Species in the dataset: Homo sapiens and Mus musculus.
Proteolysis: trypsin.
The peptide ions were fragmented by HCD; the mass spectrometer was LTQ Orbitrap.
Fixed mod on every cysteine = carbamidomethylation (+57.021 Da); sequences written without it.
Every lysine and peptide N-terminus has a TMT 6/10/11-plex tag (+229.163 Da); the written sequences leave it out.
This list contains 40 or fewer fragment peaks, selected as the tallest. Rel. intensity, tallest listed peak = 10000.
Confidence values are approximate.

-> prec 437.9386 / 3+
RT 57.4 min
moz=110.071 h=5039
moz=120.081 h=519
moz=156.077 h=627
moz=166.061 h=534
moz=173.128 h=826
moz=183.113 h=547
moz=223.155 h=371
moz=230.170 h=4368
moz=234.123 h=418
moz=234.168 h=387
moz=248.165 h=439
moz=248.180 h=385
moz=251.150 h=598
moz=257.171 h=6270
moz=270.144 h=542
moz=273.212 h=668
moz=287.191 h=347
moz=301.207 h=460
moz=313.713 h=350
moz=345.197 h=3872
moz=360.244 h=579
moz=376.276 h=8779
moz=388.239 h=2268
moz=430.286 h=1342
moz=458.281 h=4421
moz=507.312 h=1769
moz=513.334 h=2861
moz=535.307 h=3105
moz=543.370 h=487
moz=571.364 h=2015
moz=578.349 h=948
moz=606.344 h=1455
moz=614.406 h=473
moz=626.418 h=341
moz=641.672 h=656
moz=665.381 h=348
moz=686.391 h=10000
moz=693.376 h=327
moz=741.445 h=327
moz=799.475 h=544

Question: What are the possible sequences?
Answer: DLLDLHK [0.99]

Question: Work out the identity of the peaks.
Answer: imm. H (110.071) | internal LH-CO (223.155) | intact tag (230.170) | internal LH (251.150) | y2(2+) (257.171) | y3(2+) (313.713) | b1 (345.197) | y1 (376.276) | a2 (430.286) | b2 (458.281) | y2 (513.334) | a3 (543.370) | b3 (571.364) | y3 (626.418) | b4 (686.391) | y4 (741.445) | b5 (799.475)

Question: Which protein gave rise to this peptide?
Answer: Acidic fibroblast growth factor intracellular-binding protein (FIBP, O43427, Homo sapiens), residues 252 to 258 (not unique: other genes encoding it, 1).

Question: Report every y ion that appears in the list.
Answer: y1, y2, y3 and y4.

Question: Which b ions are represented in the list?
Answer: b1, b2, b3, b4 and b5.